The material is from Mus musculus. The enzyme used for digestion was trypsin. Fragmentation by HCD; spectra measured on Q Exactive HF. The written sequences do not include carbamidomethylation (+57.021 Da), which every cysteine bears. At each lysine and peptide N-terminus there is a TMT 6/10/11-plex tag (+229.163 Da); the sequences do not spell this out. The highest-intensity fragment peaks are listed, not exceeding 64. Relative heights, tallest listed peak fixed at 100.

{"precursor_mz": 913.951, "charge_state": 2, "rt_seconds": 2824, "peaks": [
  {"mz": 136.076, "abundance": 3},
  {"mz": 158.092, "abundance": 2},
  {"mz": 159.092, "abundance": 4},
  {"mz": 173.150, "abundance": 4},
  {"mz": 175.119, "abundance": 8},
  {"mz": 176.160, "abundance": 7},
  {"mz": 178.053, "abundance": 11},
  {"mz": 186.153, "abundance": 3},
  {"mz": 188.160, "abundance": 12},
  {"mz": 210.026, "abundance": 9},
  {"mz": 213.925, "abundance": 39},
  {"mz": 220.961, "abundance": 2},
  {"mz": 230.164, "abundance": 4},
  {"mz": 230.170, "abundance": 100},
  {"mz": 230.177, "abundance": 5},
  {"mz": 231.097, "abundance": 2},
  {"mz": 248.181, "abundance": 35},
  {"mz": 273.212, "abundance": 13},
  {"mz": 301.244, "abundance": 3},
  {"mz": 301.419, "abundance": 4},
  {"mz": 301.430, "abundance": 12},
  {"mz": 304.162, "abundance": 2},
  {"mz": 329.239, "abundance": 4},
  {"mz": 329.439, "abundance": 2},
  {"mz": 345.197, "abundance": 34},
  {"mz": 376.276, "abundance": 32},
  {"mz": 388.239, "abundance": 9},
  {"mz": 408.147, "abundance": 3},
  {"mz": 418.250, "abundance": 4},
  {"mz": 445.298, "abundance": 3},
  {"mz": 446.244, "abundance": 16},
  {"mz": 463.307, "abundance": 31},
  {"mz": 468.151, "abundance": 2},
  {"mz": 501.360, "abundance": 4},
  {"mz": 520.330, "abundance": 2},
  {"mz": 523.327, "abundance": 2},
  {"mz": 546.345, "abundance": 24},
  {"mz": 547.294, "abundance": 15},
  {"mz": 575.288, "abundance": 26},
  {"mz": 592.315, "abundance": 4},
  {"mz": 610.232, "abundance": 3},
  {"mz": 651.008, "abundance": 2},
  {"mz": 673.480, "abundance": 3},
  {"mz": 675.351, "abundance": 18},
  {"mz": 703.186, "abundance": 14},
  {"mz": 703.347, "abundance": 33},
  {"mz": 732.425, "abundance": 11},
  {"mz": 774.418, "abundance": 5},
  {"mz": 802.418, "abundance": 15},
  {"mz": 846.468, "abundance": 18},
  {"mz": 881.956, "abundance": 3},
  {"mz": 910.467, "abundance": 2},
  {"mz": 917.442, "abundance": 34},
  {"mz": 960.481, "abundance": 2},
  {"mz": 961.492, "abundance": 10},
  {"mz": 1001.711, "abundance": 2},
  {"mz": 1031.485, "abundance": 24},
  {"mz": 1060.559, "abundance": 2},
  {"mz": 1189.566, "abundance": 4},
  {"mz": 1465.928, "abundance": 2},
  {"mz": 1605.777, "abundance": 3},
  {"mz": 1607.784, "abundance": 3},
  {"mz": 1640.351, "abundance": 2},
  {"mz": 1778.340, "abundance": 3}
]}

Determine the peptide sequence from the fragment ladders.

Precursor neutral mass is 1825.887 Da (m/z 913.951, charge state 2+).

y-ion ladder, read starting at the C-terminus, from H2O plus a proton (19.018):
y1 376.276: +357.258 = K(+229.16)
y2 463.307: +87.031 = S
y(n) 910.467: +447.160 = unidentified residues
Gap from the last y ion to MH+: 916.43 = unidentified residues

Starting from a proton (1.007), the b series reads from the N-terminus:
b1 345.197: +344.190 = D with the terminal +229.16
b2 446.244: +101.047 = T
b3 575.288: +129.044 = E
b4 703.347: +128.059 = Q
b5 802.418: +99.071 = V
b6 917.442: +115.024 = D
b7 1031.485: +114.043 = N

b 1031.485 plus y 463.307 differs from the neutral mass plus two protons by 333.11 = a gap that fits M(+15.99) + W (order open)

Reading, N- to C-terminus: DTEQVDN<gap 333.11>SK (unresolved stretches are given as masses).

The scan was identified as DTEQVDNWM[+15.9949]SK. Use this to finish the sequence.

Gap 333.11 -> WM[+15.9949] (333.115)
Its calculated mass is 1825.892 Da, and the precursor gives 1825.887.

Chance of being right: 90%
What each peak is: W immonium (159.092), intact tag (230.170), b1 (345.197), y1 (376.276), a2 (418.250), y2-H2O (445.298), b2 (446.244), y2 (463.307), y3-CH4SO (546.345), a3 (547.294), b3 (575.288), a4 (675.351), b4 (703.347), y4-CH4SO (732.425), a5 (774.418), b5 (802.418), y5-CH4SO (846.468), parent-CH4SO++ (881.956), y5 (910.467), b6 (917.442), y6-CH4SO (961.492), b7 (1031.485), y7-CH4SO (1060.559)